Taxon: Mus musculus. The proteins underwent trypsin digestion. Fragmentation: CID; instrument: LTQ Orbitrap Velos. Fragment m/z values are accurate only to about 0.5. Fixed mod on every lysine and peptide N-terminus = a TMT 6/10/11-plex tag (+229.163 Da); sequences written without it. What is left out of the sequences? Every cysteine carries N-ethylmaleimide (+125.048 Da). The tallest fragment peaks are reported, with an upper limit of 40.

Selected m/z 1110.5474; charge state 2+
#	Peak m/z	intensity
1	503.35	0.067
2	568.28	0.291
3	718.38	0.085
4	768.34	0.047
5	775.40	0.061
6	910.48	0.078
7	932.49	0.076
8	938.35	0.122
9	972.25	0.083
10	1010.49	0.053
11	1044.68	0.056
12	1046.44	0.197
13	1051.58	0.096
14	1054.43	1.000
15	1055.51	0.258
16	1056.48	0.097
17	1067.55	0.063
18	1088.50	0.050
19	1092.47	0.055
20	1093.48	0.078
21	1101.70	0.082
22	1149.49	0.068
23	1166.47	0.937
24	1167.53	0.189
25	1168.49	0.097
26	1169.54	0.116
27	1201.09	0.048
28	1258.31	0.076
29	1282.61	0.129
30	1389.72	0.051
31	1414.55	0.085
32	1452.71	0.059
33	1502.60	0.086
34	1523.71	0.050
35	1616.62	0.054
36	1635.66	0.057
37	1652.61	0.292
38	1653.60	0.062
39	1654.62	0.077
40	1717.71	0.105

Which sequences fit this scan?
SGETNGYLDGTQAEPAAGPR
Certainty: 99%

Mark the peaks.
568.28 [y6], 768.34 [y8], 1054.43 [y11], 1169.54 [y12], 1282.61 [y13], 1502.60 [y15], 1616.62 [y16], 1717.71 [y17], 503.35 [b3], 718.38 [b5], 775.40 [b6], 938.35 [b7], 1051.58 [b8], 1166.47 [b9], 1452.71 [b12], 1523.71 [b13], 1652.61 [b14], 1149.49 [b9-NH3], 1635.66 [b14-NH3], 910.48 [a7], 1101.70 [prec-H2O²⁺], 1055.51 [y11+i], 1167.53 [b9+i], 1653.60 [b14+i]

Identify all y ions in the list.
y6, y8, y11, y12, y13, y15, y16 and y17.